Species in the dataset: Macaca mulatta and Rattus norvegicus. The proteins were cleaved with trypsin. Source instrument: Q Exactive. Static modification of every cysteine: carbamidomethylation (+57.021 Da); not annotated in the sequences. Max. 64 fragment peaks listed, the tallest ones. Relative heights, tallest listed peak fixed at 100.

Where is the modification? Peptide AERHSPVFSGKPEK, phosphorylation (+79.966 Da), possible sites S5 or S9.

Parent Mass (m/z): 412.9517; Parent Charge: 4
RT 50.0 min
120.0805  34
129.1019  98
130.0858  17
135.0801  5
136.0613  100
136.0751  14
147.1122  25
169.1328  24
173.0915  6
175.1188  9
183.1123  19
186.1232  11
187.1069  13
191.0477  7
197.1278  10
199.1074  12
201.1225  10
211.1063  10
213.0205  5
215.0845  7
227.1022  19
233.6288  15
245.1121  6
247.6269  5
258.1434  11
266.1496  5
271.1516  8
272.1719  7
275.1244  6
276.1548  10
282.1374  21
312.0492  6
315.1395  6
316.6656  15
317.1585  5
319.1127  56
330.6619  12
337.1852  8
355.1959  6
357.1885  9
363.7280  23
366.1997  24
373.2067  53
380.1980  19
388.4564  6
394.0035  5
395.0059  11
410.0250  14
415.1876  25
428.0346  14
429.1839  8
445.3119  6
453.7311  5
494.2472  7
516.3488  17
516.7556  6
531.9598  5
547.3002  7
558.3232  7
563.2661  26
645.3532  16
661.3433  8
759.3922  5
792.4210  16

The ion evidence from b7^2 at 429.1839, y6 at 645.3532 and y7 at 792.4210 matches a modified S5 and not a modification on S9. The modification is located at S5, i.e. AERHS(ph)PVFSGKPEK.

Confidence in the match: 0.99
Identified fragments:
m/z 120.0805: imm(F)
m/z 129.1019: y1-H2O
m/z 130.0858: y1-NH3
m/z 147.1122: y1
m/z 173.0915: a2
m/z 187.1069: y3^2
m/z 247.6269: b4^2
m/z 258.1434: y2-H2O
m/z 271.1516: y5-NH3^2
m/z 276.1548: y2
m/z 282.1374: b5-H3PO4^2
m/z 330.6619: b6-H3PO4^2
m/z 355.1959: y3-H2O
m/z 357.1885: b3
m/z 373.2067: y3
m/z 380.1980: b7-H3PO4^2
m/z 388.4564: precursor-H3PO4^4
m/z 429.1839: b7^2
m/z 453.7311: b8-H3PO4^2
m/z 494.2472: b4
m/z 558.3232: y5
m/z 563.2661: b5-H3PO4
m/z 645.3532: y6
m/z 759.3922: b7-H3PO4
m/z 792.4210: y7